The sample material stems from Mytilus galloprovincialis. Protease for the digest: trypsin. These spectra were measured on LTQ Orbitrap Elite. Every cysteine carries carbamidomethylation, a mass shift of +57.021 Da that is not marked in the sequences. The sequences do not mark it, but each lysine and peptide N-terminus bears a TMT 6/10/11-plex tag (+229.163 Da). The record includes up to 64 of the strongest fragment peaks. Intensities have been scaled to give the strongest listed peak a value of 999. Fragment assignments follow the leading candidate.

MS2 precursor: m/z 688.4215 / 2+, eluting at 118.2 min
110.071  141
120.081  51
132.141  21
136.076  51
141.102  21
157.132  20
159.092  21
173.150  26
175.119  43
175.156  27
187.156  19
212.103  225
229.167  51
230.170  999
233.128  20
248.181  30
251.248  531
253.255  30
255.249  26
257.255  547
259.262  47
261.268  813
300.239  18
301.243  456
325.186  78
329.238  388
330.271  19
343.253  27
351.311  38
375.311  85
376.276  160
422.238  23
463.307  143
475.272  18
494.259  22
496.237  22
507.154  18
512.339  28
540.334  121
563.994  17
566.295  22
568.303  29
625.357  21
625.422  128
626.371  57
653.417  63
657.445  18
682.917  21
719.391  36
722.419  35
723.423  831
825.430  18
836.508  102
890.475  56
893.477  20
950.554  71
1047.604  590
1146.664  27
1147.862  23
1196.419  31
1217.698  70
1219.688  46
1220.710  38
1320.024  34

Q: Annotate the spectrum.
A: 136.076 = immonium Y, 230.170 = tag ion, 301.243 = a1+, 325.186 = PNL internal, 329.238 = b1+, 376.276 = y1+, 422.238 = PNLP internal, 463.307 = y2+, 512.339 = a3+, 540.334 = b3+, 625.422 = a4+, 626.371 = y3+, 653.417 = b4+, 723.423 = y4+, 836.508 = y5+, 950.554 = y6+, 1047.604 = y7+

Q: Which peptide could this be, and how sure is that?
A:
#1 VPNLPYSK, 99%

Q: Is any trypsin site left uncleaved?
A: Zero missed sites.

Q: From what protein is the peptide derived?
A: Dynein heavy chain, axonemal (MGAL_10B033360, A0A8B6BDQ5), residues 971 to 978 (other genes whose proteins hold it: 1).